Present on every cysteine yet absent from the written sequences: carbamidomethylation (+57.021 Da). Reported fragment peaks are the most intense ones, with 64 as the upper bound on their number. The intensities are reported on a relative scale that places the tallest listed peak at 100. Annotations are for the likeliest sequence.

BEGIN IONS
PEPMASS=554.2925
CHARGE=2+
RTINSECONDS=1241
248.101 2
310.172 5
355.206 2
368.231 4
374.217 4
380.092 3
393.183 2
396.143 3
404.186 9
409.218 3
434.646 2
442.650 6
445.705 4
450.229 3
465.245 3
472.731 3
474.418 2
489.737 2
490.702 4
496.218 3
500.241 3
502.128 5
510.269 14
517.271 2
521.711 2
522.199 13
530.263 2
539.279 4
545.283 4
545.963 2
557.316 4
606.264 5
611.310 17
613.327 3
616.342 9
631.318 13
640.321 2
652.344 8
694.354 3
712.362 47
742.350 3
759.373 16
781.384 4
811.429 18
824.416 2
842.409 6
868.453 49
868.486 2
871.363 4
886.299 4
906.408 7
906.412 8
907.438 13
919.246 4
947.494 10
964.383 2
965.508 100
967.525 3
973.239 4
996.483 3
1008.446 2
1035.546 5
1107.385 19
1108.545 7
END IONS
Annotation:
  409.218 y3 +YAR
  510.269 y4 +T
  611.310 y5 +T
  712.362 y6 +T
  811.429 y7 +V
  868.453 y8 +G
  965.508 y9 +P
  694.354 y6-H2O
  947.494 y9-H2O
  545.283 prec-H2O(2+)
Best match: AAPGVTTTYAR (prob. 99%)
Mods: none
Formula: C48H78N14O16
Monoisotopic mass: 1106.5720 Da
Error: -1.4 ppm
Backbone bonds with an ion: 7 of 10
Protein: Periplasmic multidrug efflux lipoprotein (CCNA_03218, A0A0H3CCK1)
Measured neutral mass: 1106.570 Da
Residues the ladder does not order: Y9-R11
Probably co-isolated: VTM(+15.99)QNLNDR (2+, m/z 553.77): y3 404.186, y4 517.271, y5 631.318, y6 759.373, y7 906.408

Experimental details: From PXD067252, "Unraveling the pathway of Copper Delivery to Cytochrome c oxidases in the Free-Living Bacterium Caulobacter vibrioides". Material from Caulobacter vibrioides NA1000 was analysed. Recorded for this sample: strain: NA1000; material: whole cells. Proteins were proteolysed with trypsin. Data were collected on timsTOF Pro.